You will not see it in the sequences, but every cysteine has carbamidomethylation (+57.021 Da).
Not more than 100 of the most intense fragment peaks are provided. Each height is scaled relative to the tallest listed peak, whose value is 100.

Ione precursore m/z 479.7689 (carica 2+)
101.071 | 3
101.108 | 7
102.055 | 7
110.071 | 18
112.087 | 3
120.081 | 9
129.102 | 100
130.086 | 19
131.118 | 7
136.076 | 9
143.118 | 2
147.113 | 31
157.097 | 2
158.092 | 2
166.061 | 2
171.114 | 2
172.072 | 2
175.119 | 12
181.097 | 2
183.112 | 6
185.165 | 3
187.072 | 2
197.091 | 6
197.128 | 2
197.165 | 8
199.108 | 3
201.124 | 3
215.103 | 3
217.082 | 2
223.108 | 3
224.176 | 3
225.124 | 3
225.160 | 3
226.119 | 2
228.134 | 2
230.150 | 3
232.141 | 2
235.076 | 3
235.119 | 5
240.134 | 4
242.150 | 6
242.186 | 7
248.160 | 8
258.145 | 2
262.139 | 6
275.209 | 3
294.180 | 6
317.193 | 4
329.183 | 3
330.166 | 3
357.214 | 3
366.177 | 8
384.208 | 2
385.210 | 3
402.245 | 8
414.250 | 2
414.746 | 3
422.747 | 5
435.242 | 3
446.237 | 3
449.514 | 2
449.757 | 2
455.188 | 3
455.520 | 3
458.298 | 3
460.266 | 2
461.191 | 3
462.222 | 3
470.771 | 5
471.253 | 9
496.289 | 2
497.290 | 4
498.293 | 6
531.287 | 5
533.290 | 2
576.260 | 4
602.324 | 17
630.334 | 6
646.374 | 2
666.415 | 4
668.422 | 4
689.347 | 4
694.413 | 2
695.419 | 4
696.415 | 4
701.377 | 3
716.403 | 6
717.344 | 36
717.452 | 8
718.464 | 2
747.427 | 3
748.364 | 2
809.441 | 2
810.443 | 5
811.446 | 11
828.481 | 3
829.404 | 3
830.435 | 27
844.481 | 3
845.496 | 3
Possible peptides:
1. KLDAEGLGR | high
PTMs: none
Chemical formula: C40H71N13O14
Intensity explained: 25%
Bond coverage: 7 of 8
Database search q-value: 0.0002
Observed mass: 957.523 Da
Marked peaks: 175.119 (y1); 232.141 (y2); 402.245 (y4); 531.287 (y5); 602.324 (y6); 717.344 (y7); 830.435 (y8); 242.186 (b2); 357.214 (b3); 158.092 (y1-NH3); 224.176 (b2-H2O); 225.160 (b2-NH3); 101.108 (a1); 471.253 (p-NH3 2+); 228.134 (int(GLG)); 102.055 (imm(E)); 112.087 (imm(R-NH3))

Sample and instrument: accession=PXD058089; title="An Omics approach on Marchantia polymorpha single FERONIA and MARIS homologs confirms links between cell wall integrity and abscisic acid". Biological source: Marchantia polymorpha. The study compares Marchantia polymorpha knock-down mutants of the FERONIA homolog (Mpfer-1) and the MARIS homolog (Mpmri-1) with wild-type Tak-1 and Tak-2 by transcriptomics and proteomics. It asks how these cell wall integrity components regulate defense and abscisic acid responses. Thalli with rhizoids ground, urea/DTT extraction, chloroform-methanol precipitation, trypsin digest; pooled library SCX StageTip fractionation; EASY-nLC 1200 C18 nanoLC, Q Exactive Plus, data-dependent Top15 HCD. Sample details: run type: fraction series; material: thallus with rhizoids; pooled conditions: Tak-1, Tak-2, Mpfer-1, Mpmri-1; extract: strong cation exchange fractionation; fraction: SCX fraction 8. The digest was prepared with trypsin. Which instrument and fragmentation? Q Exactive Plus and HCD.